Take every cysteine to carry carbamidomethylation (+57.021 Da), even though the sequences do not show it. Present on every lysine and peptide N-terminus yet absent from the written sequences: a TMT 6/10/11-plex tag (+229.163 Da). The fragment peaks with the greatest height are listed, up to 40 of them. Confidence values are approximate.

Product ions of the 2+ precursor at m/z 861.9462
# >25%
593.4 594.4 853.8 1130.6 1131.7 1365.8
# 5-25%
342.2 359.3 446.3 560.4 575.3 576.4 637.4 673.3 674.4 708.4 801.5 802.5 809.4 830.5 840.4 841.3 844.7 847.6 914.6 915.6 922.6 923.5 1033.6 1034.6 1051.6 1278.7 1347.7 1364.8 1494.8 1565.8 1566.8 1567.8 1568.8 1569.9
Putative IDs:
1. ESNLQLTDFSPSR (0.99)
PTMs: only the fixed ones; Formula: C71[13C]4H120N19[15N]O26; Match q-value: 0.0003; Organism: Homo sapiens
Interpreted peaks:
  342.2 y3-NH3
  359.3 y3 or b1
  560.4 b3
  575.3 y5-H2O
  593.4 y5
  673.3 b4
  708.4 y6
  801.5 b5
  809.4 y7
  914.6 b6
  922.6 y8
  1033.6 y9-NH3
  1034.6 y9-NH3 isotope
  1130.6 b8
  1347.7 b10-NH3 or y12-NH3
  1364.8 y12 or b10

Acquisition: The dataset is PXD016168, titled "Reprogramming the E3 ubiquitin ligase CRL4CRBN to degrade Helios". The material is from Homo sapiens. Experimental condition: run type: fraction series; strain: Jurkat; material: cells; health: T-cell acute lymphoblastic leukemia cell line; time: 4 hours; tmt channels: vehicle (DMSO) x3, ALV1 1 µM, ALV2 1 µM; fraction: 23. Cleavage enzyme: trypsin. These are CID spectra acquired on Orbitrap Fusion Lumos. Fragment m/z values are accurate only to about 0.5.